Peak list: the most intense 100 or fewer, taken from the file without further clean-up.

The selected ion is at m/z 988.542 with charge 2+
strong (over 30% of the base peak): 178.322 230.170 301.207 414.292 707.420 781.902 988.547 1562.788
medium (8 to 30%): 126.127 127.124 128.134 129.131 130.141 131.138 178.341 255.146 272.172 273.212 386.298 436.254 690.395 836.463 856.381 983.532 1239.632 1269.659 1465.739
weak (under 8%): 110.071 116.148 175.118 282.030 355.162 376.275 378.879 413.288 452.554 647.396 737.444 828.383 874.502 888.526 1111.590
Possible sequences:
  [+229.1629]-ALPPEQQFEPPLQPR (0.99)
Mods: a TMT 6/10/11-plex tag on the N-terminus
Molecular formula: C88[13C]4H143N22[15N]O25
Calculated monoisotopic mass: 1975.0730 Da
Share of listed intensity explained: 85%
Source protein: 2-aminoethanethiol dioxygenase (ADO, Q96SZ5)
Residues: 146-160
Precursor neutral mass: 1975.069 Da
Fragment assignments:
175.118,y1
272.172,y2
707.420,y6
836.463,y7
983.532,y8
1111.590,y9
1465.739,y12
1562.788,y13
781.902,y13 2+
301.207,b1
414.292,b2
737.444,b5
1269.659,b9
255.146,y2-NH3
690.395,y6-NH3
273.212,a1
386.298,a2
988.547,parent 2+
355.162,int PEQ
436.254,int PPLQ
230.170,intact tag
126.127,reporter ion
127.124,reporter ion
128.134,reporter ion
129.131,reporter ion
130.141,reporter ion
131.138,reporter ion

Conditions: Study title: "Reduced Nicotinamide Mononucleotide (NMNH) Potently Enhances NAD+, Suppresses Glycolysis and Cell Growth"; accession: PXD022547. The sample is from Homo sapiens. Experimental condition: material: cultured cells. Proteolytic enzyme: trypsin. Measured on Orbitrap Fusion Lumos (HCD).